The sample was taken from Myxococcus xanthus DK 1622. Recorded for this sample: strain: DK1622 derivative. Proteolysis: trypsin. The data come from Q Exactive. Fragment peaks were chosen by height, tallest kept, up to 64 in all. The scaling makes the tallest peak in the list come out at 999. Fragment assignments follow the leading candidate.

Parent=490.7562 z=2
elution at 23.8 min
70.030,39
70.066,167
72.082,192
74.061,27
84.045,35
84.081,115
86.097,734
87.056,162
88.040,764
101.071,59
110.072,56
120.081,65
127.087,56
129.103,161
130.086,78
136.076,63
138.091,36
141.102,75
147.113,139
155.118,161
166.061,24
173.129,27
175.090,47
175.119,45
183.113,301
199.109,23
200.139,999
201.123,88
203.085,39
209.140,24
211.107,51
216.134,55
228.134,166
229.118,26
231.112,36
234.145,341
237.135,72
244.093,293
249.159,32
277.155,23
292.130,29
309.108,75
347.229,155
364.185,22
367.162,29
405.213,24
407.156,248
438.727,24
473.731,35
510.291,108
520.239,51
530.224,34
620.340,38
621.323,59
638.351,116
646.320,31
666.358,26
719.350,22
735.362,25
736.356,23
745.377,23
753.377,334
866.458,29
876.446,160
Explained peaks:
147.113: y(1)+
234.145: y(2)+
347.229: y(3)+
510.291: y(4)+
638.351: y(5)+
753.377: y(6)+
866.458: y(7)+
228.134: b(2)+
129.103: y(1)-H2O+
130.086: y(1)-NH3+
216.134: y(2)-H2O+
620.340: y(5)-H2O+
621.323: y(5)-NH3+
735.362: y(6)-H2O+
736.356: y(6)-NH3+
211.107: b(2)-NH3+
87.056: a(1)+
200.139: a(2)+
173.129: internal IS-CO
183.113: internal IS-H2O
201.123: internal IS
229.118: internal LD
244.093: internal DQ
249.159: internal YI-CO
277.155: internal YI
292.130: internal QY
364.185: internal YIS
405.213: internal QYI
407.156: internal DQY
520.239: internal LDQY
84.045: imm(Q-NH3)
84.081: imm(K-NH3)
86.097: imm(L/I)
88.040: imm(D)
101.071: imm(Q)
136.076: imm(Y)
Proposed peptide: NLDQYISK
Certainty: 99%
Not ruled out: none
Formula: C43H69N11O15
Monoisotopic mass: 979.4975 Da
Backbone bonds with an ion: 7 of 7
Neutral mass: 979.498 Da
Order taken from the database: none